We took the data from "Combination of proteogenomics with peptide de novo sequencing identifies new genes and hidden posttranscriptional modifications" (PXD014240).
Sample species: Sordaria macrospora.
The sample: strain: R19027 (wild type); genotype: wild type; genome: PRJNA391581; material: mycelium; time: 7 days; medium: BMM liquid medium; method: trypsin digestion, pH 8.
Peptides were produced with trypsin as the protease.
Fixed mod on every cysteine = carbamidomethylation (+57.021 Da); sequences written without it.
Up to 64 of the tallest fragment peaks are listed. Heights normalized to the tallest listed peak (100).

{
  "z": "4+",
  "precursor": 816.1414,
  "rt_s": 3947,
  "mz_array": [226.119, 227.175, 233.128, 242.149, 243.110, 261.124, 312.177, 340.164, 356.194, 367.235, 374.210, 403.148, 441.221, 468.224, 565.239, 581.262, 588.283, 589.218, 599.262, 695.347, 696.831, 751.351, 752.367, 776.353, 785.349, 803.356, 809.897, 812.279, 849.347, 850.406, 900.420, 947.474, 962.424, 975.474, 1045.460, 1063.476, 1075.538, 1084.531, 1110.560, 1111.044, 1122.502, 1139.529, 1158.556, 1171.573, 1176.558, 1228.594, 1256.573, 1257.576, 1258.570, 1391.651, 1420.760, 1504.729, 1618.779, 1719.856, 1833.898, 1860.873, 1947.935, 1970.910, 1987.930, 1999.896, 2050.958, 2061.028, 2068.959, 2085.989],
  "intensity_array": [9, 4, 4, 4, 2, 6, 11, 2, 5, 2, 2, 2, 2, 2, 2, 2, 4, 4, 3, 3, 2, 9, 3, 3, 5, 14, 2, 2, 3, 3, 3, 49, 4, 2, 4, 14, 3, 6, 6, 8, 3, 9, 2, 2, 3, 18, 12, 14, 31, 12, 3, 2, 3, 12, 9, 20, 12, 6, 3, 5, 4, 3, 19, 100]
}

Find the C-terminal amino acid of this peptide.
Arginine, symbol R.

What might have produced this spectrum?
* TLWN[+0.9840]SEAPYIPQNQNLYGSHPVYFEHR (fairly high)

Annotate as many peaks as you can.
{"y(17)": 2085.99, "y(7)": 947.47, "y(15)": 1860.87, "y(17)-NH3": 2068.96, "y(10)": 1228.59, "b(11)-NH3 isotope": 1257.58, "b(7)": 803.36, "b(9)": 1063.48, "b(11)-NH3": 1256.57, "y(11)": 1391.65, "y(2)": 312.18, "y(5)": 751.35, "int PQ": 226.12, "y(16)-H2O": 1970.91, "y(8)": 1084.53, "int PY": 261.12, "int QNL": 356.19, "b(7)-H2O": 785.35, "b(9)-H2O": 1045.46, "int PY-CO": 233.13, "y(4)": 588.28, "y(13)": 1618.78, "b(8)": 900.42, "int PQNQNL": 695.35, "b(10)": 1176.56, "y(9)": 1171.57, "y(13)++": 809.90, "int PQNQ": 468.22, "int PYI": 374.21, "int PQN": 340.16, "int N[+0.9840]SEA": 403.15, "int QN": 243.11, "b(10)-H2O": 1158.56, "y(12)": 1504.73, "y(3)": 441.22}